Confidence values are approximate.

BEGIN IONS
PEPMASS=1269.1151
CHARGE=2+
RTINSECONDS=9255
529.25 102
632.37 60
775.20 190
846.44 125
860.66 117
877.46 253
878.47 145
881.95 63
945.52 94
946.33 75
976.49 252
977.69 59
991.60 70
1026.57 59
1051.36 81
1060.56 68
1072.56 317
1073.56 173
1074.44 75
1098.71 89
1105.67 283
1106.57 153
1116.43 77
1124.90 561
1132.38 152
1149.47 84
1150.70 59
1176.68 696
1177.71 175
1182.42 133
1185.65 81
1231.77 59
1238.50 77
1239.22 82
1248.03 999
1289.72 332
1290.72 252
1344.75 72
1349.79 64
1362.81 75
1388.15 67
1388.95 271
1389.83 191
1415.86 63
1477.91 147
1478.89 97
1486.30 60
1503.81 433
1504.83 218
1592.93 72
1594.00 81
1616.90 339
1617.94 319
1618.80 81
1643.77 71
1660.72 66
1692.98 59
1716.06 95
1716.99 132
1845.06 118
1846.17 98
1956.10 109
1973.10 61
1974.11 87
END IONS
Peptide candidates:
#1 (+43.01)-MDFKQEVLDVLAEVC(+57.02)QDDIVK (80%)
#2 MDFK(+43.01)QEVLDVLAEVC(+57.02)QDDIVK (10%)
Localization is not certain.
From protein: D-alanyl carrier protein (dltC, P39579); Organism: Bacillus subtilis; Observed mass: 2536.216 Da
Assignments for the leading candidate: 1176.68: y10; 1124.90: y19++; 1503.81: y13; 1616.90: y14; 1289.72: y11; 1617.94: y14 M+1; 1105.67: y9; 1388.95: y12; 877.46: y7; 976.49: y8; 1290.72: y11 M+1; 1504.83: y13 M+1; 1389.83: y12 M+1; 1177.71: y10 M+1; 1106.57: y9 M+1; 878.47: y7 M+1; 1182.42: y20++; 1845.06: y16; 1956.10: y17-NH3; 1846.17: y16 M+1; 1716.06: y15; 1974.11: y17 M+1; 1149.47: b9; 1051.36: y18++; 1344.75: b11-NH3; 1643.77: b14-NH3; 1415.86: b12-NH3; 1973.10: y17; 1231.77: b10-NH3

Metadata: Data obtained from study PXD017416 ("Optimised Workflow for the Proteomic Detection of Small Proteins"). The sample is from Bacillus subtilis subsp. subtilis str. 168. Sample conditions: strain: 168 trp+; material: cells; extract: Lys-C digest; method: LTQ Orbitrap Elite, CID. Fragmented by CID. Expect fragment mass errors of up to 0.5 m/z.